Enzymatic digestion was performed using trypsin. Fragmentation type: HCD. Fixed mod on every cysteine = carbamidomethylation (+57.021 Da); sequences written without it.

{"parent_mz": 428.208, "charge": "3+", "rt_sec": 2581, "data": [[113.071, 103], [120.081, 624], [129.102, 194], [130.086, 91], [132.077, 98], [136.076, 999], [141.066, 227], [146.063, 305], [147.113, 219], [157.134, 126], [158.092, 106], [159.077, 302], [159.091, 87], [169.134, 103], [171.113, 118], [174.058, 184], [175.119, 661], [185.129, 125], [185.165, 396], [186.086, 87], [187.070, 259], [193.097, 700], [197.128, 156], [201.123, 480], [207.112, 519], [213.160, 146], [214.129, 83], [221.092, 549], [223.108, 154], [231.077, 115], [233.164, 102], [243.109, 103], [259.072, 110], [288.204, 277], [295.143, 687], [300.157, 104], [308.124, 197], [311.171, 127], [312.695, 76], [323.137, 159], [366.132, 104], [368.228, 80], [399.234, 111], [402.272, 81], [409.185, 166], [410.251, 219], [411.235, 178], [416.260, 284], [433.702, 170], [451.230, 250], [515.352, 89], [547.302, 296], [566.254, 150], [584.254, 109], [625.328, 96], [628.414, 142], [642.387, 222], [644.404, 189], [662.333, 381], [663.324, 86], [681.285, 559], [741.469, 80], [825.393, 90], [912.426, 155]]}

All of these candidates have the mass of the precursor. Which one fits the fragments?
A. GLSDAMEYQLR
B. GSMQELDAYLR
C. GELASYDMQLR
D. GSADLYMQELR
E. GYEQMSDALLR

C
b and y ion matches: 4 for A, 2 for B, 9 for C, 2 for D and 3 for E.

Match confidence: 0.99
Annotation: immonium Y 136.076; y1-NH3 158.092; a2 159.077; y1 175.119; b2 187.070; y2 288.204; b3 300.157; int(SYD) 366.132; y3-NH3 399.234; y3 416.260; y4 547.302; y5 662.333; y6 825.393; y7 912.426